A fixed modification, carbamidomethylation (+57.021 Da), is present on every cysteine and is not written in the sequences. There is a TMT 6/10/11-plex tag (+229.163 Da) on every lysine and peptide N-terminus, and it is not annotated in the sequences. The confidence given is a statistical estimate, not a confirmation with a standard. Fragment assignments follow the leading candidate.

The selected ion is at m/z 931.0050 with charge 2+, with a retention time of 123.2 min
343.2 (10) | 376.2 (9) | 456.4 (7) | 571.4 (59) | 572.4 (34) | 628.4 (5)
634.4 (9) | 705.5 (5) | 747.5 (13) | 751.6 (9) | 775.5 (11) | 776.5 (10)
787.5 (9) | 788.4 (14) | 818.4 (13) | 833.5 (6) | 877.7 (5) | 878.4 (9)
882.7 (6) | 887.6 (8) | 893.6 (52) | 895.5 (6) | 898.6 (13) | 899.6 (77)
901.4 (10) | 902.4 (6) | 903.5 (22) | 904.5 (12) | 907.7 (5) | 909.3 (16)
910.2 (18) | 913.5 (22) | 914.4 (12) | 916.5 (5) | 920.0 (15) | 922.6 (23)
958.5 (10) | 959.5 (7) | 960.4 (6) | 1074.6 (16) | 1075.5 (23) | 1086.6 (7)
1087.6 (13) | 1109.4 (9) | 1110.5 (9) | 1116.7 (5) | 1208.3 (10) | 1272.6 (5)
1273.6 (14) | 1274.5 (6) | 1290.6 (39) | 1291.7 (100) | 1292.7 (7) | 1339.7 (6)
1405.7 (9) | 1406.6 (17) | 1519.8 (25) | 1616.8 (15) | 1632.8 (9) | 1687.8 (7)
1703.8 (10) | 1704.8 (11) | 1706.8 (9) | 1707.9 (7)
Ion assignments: 787.5 y7+, 901.4 y8+ +N, 958.5 y9+ +G, 1086.6 y10+ +Q, 1290.6 y12+ +GF, 1405.7 y13+ +D, 343.2 b1+ +L, 456.4 b2+ +L, 571.4 b3+ +D, 628.4 b4+ +G, 775.5 b5+ +F, 903.5 b6+ +Q, 1074.6 b8+ +GN, 1273.6 y12-NH3+, 747.5 a5+, 902.4 y8+ iso1, 904.5 b6+ iso1, 959.5 y9+ iso1, 1274.5 y12-NH3+ iso1
Rank 1: LLDGFQGNPTTLEAR
Match confidence: 99%
Mods: only the fixed ones | Calculated mass: 1859.9944 Da | Error: +0.6 ppm | Cleavages seen: 8 of 14 | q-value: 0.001 | From protein: Queuine tRNA-ribosyltransferase accessory subunit 2 (QTRT2, Q9H974) | Taxon: Homo sapiens | Observed mass: 1859.995 Da | Specificity: one end was not made by the enzyme

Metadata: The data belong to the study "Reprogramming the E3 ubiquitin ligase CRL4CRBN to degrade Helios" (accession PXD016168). The sample is from Homo sapiens. Conditions of this sample: run type: fraction series; strain: Jurkat; material: cells; health: T-cell acute lymphoblastic leukemia cell line; time: 4 hours; tmt channels: vehicle (DMSO) x3, ALV1 1 µM, ALV2 1 µM; fraction: 3. The peptides result from digestion with trypsin. The instrument in this experiment was Orbitrap Fusion Lumos; ions were fragmented by CID. Expect fragment mass errors of up to 0.5 m/z.